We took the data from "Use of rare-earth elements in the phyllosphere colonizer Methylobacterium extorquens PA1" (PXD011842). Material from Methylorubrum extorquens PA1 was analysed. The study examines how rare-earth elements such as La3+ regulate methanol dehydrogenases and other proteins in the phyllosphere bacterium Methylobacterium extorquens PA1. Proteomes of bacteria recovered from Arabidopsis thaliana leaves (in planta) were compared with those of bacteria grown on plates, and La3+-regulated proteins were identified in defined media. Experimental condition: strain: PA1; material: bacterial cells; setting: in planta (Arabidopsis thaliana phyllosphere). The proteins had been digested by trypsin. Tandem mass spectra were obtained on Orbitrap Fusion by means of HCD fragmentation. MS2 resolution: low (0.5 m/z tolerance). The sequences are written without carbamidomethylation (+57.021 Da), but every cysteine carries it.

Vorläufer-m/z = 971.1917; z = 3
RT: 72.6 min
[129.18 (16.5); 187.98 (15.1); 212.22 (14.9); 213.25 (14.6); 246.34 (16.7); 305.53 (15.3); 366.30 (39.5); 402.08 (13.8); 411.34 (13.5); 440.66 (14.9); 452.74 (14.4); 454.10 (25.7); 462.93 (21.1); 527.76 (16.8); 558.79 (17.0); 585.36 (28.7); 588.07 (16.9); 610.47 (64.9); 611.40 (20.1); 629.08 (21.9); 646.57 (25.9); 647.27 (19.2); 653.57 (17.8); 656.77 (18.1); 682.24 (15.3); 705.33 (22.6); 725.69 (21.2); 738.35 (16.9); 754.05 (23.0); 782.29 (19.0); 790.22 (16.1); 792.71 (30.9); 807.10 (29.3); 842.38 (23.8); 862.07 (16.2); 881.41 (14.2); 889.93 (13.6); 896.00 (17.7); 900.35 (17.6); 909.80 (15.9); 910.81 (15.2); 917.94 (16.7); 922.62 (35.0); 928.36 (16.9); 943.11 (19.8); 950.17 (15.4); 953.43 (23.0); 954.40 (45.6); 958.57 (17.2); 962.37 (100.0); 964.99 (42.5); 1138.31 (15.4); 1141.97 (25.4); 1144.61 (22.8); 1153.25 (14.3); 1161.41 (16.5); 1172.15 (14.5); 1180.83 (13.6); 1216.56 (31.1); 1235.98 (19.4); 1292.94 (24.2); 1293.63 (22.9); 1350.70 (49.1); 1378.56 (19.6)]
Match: no peptide assigned
Measured neutral mass: 2910.553 Da